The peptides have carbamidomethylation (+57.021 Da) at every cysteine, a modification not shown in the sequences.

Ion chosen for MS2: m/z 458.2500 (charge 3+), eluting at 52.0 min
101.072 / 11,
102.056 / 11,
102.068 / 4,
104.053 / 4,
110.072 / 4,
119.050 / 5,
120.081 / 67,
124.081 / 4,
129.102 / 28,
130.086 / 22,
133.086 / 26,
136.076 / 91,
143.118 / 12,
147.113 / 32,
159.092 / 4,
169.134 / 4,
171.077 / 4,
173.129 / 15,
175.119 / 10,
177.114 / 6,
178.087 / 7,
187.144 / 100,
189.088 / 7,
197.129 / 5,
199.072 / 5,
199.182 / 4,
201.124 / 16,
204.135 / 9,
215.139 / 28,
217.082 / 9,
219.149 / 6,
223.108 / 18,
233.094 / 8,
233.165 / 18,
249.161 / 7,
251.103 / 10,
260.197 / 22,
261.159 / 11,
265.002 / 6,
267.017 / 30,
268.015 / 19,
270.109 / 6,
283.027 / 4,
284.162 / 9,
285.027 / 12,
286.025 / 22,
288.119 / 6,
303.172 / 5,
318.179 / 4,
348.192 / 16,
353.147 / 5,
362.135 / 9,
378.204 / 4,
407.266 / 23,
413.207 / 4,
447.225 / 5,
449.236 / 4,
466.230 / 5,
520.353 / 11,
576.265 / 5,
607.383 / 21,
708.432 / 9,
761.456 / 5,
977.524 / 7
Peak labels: y1 +K 147.113, y2 +I 260.197, y3 +F 407.266, y3++ 204.135, y4 +L 520.353, y5 +S 607.383, y6 +T 708.432, b2 +TL 215.139, b3 +Y 378.204, y1-H2O 129.102, y1-NH3 130.086, y7-H2O 761.456, y9-H2O 977.524, b2-H2O 197.129, b4-H2O 447.225, b5-H2O 576.265, a2 187.144, int. TS-H2O 171.077, int. SL-CO 173.129, int. TS 189.088, int. SE-H2O 199.072, int. SL 201.124, int. SE 217.082, int. YS-CO 223.108, int. YS-H2O 233.094, int. LF-CO 233.165, int. YS 251.103, int. LF 261.159, int. SEA-H2O 270.109, int. SEA 288.119, int. SLF 348.192, immonium E 102.056, immonium F 120.081, immonium Y 136.076
Best match: TLYSEATSLFIK (0.99)
Chemical formula: C64H101N13O20; Calculated monoisotopic mass: 1371.7286 Da; Mass error: -0.3 ppm; Cleavages seen: 8 of 11; Taxon: Homo sapiens; Measured neutral mass: 1371.728 Da; Order not shown by the fragments: T1-L2, S4-A6

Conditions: This sample is of Homo sapiens origin. Digestion enzyme: trypsin. Fragmented using HCD.